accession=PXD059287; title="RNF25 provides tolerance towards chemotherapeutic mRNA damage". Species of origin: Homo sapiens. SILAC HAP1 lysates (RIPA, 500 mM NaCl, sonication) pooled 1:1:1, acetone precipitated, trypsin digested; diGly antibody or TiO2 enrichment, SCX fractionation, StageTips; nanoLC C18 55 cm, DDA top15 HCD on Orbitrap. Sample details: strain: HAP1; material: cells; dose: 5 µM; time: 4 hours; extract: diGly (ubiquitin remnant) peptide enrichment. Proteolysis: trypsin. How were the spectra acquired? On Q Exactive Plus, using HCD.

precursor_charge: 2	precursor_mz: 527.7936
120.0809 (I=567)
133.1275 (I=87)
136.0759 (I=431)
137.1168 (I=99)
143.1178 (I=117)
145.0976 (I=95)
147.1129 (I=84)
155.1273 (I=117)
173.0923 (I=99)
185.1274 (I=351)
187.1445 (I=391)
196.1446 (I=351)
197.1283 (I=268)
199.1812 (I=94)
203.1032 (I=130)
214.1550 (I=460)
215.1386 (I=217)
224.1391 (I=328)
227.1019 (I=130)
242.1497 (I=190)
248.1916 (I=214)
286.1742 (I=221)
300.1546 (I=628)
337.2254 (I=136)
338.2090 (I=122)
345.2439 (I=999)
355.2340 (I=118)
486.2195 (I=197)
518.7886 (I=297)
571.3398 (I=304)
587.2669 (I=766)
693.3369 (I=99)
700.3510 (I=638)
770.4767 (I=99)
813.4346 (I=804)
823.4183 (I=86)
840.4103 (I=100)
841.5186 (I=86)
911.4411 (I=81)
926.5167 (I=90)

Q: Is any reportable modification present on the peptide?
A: Yes: a heavy SILAC label on R9.

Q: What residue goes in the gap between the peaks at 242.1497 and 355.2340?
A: The gap amounts to 113.0843; the matching residue is leucine or isoleucine (L/I) at residue mass 113.0841.

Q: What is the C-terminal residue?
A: Residue: arginine (R).

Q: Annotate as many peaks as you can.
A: 185.1274 [y(1) +R(+10)], 300.1546 [y(2) +D], 486.2195 [y(4) +AD], 587.2669 [y(5) +T], 700.3510 [y(6) +L], 813.4346 [y(7) +L], 926.5167 [y(8) +L], 242.1497 [b(2) +QL], 355.2340 [b(3) +L], 224.1391 [b(2)-H2O], 337.2254 [b(3)-H2O], 338.2090 [b(3)-NH3], 214.1550 [a(2)], 518.7886 [precursor-H2O++], 145.0976 [int(TA-CO)], 173.0923 [int(TA)], 187.1445 [int(LT-CO)], 197.1283 [int(LT-H2O)], 215.1386 [int(LT)], 286.1742 [int(LTA)]

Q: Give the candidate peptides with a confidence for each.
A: QLLLTADDR(+10)
Match confidence: very strong
Close rivals: none

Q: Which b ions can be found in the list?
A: b2 and b3.

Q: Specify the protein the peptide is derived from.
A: Fructose-bisphosphate aldolase A (ALDOA, P04075), residues 61 to 69.

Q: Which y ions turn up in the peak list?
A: y1, y2, y4, y5, y6, y7 and y8.

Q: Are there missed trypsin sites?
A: The peptide contains none.